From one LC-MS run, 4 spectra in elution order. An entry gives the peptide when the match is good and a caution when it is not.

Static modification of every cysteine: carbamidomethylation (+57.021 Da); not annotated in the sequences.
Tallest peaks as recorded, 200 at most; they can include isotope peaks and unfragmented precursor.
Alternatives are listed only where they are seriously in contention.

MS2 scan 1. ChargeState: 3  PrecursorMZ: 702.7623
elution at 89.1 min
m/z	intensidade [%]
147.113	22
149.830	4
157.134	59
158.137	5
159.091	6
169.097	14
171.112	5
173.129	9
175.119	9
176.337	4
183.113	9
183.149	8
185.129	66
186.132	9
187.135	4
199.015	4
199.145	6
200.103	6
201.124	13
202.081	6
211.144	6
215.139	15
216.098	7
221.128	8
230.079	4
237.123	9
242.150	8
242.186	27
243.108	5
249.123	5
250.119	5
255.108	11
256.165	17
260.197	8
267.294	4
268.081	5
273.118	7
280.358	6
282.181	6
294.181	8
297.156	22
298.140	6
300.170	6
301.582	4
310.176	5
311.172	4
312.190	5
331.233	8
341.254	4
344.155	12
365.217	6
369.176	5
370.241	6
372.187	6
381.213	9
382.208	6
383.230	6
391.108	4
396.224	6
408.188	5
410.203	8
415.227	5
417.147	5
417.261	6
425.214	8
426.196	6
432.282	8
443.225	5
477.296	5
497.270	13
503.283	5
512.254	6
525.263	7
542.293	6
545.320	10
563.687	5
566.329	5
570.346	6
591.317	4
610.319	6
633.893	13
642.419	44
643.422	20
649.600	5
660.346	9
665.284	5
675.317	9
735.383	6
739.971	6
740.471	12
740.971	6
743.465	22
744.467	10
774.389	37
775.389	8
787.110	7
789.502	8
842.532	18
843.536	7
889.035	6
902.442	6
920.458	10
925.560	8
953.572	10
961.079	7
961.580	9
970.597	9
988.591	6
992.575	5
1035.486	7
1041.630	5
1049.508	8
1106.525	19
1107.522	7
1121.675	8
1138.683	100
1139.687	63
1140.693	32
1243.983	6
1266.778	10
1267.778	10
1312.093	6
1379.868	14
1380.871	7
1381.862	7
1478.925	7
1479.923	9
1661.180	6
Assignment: no confident match

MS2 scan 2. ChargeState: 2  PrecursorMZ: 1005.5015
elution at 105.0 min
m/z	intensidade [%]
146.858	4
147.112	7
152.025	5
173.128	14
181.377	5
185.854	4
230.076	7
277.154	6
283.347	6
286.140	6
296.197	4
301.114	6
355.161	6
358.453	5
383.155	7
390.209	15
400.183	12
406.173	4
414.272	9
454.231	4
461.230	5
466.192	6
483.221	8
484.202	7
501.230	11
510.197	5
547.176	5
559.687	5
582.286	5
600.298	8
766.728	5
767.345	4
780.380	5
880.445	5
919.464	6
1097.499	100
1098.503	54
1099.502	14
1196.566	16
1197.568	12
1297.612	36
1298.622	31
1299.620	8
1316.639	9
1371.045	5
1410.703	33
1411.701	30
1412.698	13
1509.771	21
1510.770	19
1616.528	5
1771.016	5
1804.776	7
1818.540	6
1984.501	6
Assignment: none found

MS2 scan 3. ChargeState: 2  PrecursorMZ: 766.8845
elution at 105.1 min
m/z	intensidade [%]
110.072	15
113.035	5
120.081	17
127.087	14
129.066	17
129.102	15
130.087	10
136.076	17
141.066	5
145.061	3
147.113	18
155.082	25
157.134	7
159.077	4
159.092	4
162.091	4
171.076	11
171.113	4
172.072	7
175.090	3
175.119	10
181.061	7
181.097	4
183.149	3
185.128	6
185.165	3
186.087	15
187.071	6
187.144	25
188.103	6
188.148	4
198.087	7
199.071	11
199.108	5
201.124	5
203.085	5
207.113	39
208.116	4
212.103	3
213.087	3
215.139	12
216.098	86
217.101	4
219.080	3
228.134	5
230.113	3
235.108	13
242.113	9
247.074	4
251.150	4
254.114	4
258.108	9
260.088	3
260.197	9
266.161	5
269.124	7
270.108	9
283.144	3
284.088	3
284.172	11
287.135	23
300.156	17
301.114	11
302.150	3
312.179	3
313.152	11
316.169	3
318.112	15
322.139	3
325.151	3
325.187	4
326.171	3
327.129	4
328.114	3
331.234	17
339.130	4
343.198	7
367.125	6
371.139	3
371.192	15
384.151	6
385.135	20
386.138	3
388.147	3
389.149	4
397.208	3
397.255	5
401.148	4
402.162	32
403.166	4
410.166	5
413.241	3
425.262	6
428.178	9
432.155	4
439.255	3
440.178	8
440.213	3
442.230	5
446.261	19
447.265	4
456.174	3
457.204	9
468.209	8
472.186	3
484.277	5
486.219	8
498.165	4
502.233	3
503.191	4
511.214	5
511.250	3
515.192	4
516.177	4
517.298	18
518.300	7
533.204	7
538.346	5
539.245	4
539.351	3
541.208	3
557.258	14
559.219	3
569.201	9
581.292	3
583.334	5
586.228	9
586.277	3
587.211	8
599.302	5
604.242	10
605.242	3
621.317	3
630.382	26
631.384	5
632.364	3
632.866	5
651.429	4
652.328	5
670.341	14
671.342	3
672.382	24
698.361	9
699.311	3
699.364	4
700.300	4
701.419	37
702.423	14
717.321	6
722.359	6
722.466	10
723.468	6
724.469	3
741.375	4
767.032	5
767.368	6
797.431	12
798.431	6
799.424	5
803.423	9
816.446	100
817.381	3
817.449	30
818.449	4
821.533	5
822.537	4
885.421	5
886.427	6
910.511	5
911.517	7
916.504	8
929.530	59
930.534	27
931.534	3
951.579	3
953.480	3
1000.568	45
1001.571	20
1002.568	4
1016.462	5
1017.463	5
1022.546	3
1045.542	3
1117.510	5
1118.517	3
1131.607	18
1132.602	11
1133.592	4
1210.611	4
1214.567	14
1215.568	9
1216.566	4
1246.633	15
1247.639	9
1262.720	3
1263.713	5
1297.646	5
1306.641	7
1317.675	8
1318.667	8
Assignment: none found

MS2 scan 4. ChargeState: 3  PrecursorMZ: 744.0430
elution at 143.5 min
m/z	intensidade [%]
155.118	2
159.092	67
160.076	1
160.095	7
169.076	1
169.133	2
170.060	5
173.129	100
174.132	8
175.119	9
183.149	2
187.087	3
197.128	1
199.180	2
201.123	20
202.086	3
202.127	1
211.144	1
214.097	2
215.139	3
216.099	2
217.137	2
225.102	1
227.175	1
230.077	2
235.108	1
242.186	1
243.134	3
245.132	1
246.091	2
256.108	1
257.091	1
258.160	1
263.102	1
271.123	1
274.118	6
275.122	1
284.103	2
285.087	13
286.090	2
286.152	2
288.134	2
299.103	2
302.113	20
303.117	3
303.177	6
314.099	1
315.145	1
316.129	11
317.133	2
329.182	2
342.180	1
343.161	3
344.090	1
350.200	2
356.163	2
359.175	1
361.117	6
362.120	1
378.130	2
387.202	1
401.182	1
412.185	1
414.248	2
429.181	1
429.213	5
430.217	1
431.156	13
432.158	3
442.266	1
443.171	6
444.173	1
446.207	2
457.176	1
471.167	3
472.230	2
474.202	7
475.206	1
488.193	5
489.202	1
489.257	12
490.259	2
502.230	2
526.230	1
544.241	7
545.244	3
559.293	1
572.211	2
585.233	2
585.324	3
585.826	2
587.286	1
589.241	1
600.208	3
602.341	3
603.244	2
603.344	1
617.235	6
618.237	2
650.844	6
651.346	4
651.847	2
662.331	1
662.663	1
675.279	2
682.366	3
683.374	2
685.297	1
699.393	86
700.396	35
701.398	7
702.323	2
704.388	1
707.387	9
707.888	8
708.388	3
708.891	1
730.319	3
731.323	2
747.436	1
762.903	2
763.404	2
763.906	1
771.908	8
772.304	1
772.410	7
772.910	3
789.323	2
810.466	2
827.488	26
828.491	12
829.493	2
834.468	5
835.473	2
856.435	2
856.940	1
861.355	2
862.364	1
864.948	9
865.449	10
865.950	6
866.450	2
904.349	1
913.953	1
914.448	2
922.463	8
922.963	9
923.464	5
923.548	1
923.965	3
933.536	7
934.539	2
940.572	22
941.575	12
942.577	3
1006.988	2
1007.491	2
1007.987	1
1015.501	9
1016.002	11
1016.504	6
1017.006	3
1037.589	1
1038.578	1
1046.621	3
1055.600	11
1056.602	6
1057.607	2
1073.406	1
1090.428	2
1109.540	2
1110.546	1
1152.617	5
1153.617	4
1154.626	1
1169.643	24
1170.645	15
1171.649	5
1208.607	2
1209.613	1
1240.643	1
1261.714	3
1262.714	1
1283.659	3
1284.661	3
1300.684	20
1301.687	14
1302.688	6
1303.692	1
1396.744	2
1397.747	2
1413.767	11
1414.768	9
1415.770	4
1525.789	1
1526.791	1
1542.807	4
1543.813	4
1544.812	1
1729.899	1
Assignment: no peptide assigned

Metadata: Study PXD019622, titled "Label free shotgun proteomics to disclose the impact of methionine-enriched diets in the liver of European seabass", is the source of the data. The sample was prepared from Dicentrarchus labrax. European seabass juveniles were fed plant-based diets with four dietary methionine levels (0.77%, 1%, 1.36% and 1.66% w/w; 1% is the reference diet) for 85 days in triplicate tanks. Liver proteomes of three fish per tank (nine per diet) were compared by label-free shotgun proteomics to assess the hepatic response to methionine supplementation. Digested with trypsin. Tandem mass spectra were obtained on Q Exactive.